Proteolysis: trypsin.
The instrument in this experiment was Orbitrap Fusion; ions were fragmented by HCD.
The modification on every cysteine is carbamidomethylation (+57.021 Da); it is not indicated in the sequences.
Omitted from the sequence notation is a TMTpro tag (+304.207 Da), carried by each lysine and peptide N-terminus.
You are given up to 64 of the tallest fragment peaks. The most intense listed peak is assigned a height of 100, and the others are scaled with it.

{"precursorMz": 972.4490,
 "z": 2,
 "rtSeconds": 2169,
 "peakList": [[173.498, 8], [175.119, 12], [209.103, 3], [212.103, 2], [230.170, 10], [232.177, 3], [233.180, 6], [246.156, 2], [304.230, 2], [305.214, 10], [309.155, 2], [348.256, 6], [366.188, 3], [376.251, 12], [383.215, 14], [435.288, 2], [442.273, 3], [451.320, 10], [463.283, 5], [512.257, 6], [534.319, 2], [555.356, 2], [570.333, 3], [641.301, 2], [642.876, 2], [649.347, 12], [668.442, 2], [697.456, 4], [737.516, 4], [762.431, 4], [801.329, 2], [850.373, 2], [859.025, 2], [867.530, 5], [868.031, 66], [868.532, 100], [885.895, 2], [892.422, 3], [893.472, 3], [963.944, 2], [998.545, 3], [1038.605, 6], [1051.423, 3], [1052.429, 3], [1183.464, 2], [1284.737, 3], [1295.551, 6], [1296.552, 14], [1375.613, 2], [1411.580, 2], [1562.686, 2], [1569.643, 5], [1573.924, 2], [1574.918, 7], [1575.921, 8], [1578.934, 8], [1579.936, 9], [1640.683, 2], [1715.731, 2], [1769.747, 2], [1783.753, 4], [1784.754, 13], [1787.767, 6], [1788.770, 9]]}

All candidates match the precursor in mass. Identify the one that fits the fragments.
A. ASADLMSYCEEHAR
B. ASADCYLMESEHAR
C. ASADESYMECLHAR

Best fit: A
Matched b and y ions by option: 14 for A, 10 for B and 9 for C.

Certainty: 99%
Annotation:
175.119 y1
246.156 y2
305.214 intact tag
348.256 a1
366.188 y3-NH3
376.251 b1
383.215 y3
435.288 a2
463.283 b2
512.257 y4
534.319 b3
641.301 y5
649.347 b4
762.431 b5
801.329 y6
893.472 b6
963.944 parent-NH3^2
1051.423 y8
1052.429 y8 M+1
1295.551 y10